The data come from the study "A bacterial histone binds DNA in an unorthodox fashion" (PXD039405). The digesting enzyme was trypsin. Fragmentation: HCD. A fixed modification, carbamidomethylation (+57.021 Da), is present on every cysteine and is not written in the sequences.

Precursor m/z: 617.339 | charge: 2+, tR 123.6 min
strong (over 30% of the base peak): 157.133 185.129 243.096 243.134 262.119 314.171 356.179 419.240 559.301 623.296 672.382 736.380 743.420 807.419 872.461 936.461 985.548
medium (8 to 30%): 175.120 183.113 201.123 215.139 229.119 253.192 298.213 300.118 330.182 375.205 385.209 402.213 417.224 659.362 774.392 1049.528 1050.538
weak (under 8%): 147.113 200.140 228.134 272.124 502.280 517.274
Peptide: ALLEALGM(+15.99)PFR (99%)
PTMs: oxidation on M8
Elemental formula: C56H92N14O15S
Matched intensity: 64%
Backbone bonds with an ion: 7 of 10
Organism: Bdellovibrio bacteriovorus
Stretches of unproven order: A1-L2, G7-M8, P9-F10
Peaks accounted for:
b2	185.129
y7-CH4SO	743.420
y5	623.296
a2	157.133
y8-CH4SO	872.461
y5-CH4SO	559.301
y8	936.461
y7	807.419
y6-CH4SO	672.382
y9-CH4SO	985.548
y6	736.380
y3	419.240
int. LEA	314.171
y1	175.120
b3	298.213
y3-NH3	402.213
y4-CH4SO	502.280